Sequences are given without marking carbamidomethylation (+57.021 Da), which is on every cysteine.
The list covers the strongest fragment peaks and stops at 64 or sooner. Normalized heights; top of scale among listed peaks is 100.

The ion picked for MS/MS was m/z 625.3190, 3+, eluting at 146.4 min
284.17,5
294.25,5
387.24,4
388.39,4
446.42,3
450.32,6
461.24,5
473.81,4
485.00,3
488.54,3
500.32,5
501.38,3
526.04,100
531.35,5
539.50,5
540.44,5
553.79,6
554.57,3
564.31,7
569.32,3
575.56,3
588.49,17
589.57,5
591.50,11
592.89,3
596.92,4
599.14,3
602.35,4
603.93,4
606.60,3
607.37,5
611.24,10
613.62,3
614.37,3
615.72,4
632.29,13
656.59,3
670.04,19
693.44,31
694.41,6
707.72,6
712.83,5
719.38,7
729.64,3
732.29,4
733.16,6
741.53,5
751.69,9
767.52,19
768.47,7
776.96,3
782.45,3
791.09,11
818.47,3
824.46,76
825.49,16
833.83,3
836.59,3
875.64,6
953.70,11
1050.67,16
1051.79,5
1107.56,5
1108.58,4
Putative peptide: [Carbamyl]-LHNGVEMPWFGLGVFK
Reliability: 85%
Error: +0.4 ppm
Bonds covered: 7 of 15
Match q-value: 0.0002
Source protein: Glyoxal reductase (yvgN, O32210)
Taxon: Bacillus subtilis
Neutral mass: 1872.935 Da
Order not shown by the fragments: L1-V5, F10-L12, V14-K16
Peak assignments:
- 450.32: y4
- 461.24: b8^2
- 526.04: y9^2
- 564.31: b5
- 591.50: y10^2
- 693.44: b6
- 694.41: b6 M+1
- 741.53: b13^2
- 767.52: y7
- 768.47: y7 M+1
- 791.09: y14^2 or b14^2
- 824.46: b7
- 825.49: b7 M+1
- 953.70: y8
- 1050.67: y9
- 1051.79: y9 M+1
- 1107.56: b9

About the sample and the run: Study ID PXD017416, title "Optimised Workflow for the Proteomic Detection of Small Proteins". Organism(s): Bacillus subtilis subsp. subtilis str. 168. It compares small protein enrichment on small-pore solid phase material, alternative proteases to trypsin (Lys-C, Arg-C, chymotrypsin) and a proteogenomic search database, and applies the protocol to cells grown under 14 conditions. Conditions of this sample: strain: 168 trp+; material: cells; extract: Lys-C digest; method: LTQ Orbitrap Elite, CID. The proteins had been digested by trypsin. Ions fragmented via CID. Fragment m/z values are accurate only to about 0.5.